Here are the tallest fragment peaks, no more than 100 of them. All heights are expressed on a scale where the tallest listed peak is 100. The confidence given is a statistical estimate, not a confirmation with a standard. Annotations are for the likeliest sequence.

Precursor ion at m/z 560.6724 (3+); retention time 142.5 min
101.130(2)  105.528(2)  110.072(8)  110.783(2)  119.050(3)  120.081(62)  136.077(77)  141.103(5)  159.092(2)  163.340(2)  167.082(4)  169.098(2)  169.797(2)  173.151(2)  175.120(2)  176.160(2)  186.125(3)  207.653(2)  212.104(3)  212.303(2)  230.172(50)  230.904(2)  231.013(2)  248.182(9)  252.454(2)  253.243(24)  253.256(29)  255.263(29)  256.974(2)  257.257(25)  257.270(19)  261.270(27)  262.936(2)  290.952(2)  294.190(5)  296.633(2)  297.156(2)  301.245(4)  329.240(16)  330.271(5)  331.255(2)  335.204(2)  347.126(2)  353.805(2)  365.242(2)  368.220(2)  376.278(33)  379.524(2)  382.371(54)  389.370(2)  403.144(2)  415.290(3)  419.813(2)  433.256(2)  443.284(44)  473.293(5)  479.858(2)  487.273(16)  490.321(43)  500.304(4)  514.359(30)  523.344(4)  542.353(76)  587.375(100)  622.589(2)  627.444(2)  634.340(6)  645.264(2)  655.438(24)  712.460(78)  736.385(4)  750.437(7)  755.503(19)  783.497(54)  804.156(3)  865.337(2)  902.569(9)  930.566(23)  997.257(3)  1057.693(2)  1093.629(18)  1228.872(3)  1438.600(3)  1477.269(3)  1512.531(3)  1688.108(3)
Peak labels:
376.28 y1
490.32 y2
587.38 y3
294.19 y3++
750.44 y4
329.24 b1
443.28 b2
542.35 b3
655.44 b4
712.46 b5
783.50 b6
930.57 b7
1093.63 b8
473.29 y2-NH3
301.25 a1
415.29 a2
514.36 a3
627.44 a4
755.50 a6
902.57 a7
212.10 internal PN
120.08 F immonium
136.08 Y immonium
230.17 intact tag
Top hit: (+229.16)-VNVIGAFYPNK(+229.16) (99%)
PTMs: a TMT 6/10/11-plex tag on the N-terminus and a TMT 6/10/11-plex tag on K11 | Elemental formula: C74[13C]8H128N16[15N]2O19 | Mass error: +8.4 ppm | Share of listed intensity explained: 68% | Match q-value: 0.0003 | Protein's organism: Mytilus galloprovincialis | Observed mass: 1678.995 Da

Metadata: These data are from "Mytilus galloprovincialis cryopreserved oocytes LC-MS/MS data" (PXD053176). Species sampled: Mytilus galloprovincialis. Experimental condition: material: oocytes; multiplexed conditions: seawater control, DMSO 1.5 M, ethylene glycol 1.5 M, each cryoprotectant with flash freezing or monitored slow freezing; fraction: 8. Proteolytic enzyme: trypsin. Instrument used: LTQ Orbitrap Elite.